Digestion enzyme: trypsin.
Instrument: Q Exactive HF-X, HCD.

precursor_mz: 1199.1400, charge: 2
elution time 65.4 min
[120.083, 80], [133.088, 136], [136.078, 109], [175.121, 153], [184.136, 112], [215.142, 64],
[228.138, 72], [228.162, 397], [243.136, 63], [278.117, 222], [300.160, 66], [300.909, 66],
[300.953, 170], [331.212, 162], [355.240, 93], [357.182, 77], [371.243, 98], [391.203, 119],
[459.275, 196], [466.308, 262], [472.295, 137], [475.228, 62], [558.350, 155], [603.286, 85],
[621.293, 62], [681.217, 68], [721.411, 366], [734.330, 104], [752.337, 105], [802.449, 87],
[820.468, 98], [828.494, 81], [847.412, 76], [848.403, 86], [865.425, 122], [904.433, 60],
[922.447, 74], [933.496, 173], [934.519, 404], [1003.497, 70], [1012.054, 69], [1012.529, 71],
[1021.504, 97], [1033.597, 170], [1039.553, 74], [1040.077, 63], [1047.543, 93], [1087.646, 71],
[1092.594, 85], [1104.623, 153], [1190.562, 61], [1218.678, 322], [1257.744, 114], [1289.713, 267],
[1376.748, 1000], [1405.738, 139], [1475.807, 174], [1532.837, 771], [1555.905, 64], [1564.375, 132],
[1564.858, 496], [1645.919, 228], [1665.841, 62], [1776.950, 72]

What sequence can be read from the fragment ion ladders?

The precursor has m/z 1199.1400 and charge 2+, which gives a neutral mass of 2396.265 Da.

Stepping through the y ions from the C-terminus, beginning from water plus a proton (19.018):
y1 175.121: +156.103 = R
y? 331.212: +156.091 = a gap that could be R, or G + V
y? 459.275: +128.063 = Q
y? 558.350: +99.075 = V
y? 721.411: +163.061 = Y
y? 820.468: +99.057 = V
y? 934.519: +114.051 = N
y? 1033.597: +99.078 = V
y? 1104.623: +71.026 = A
y? 1218.678: +114.055 = N
y? 1289.713: +71.035 = A
y? 1376.748: +87.035 = S
y? 1475.807: +99.059 = V
y? 1532.837: +57.030 = G
y? 1645.919: +113.082 = L/I
y? 1776.950: +131.031 = M
Last y -> MH+ (whole peptide): 620.32 = a stretch that the mass alone does not identify

From the N-terminus, the b series, with one proton (1.007) as its origin:
b2 278.117: +277.110 = a gap that could be N + Y
b3 391.203: +113.086 = L/I
b5 621.293: +230.090 = a gap that could be E + T, or M + V
b6 752.337: +131.044 = M
b7 865.425: +113.088 = L/I
b8 922.447: +57.022 = G
b9 1021.504: +99.057 = V

Result: [gap 277.110]L[gap 230.090]MLGVSANAVNVYVQ[gap 156.091]R, incomplete where a mass is shown. Any L could be I.

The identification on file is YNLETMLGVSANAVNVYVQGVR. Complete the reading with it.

277.110 = YN (calculated 277.106)
230.090 = ET (calculated 230.090)
156.091 = GV (calculated 156.090)
Peptide mass: 2396.216 Da (calculated).

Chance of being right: 0.90
Peak labels: y1 = 175.121 | y3 = 331.212 | y4 = 459.275 | y5 = 558.350 | y6 = 721.411 | y7 = 820.468 | y8 = 934.519 | y9 = 1033.597 | y10 = 1104.623 | y11 = 1218.678 | y12 = 1289.713 | y13 = 1376.748 | y14 = 1475.807 | y15 = 1532.837 | y16 = 1645.919 | y17 = 1776.950 | b2 = 278.117 | b3 = 391.203 | b5 = 621.293 | b6 = 752.337 | b7 = 865.425 | b8 = 922.447 | b9 = 1021.504 | b5-H2O = 603.286 | b6-H2O = 734.330 | b7-H2O = 847.412 | b7-NH3 = 848.403 | b8-H2O = 904.433 | b9-H2O = 1003.497 | LE-CO internal = 215.142 | NL internal = 228.138 | LE internal = 243.136 | NLE internal = 357.182 | LETM internal = 475.228 | Y immonium = 136.078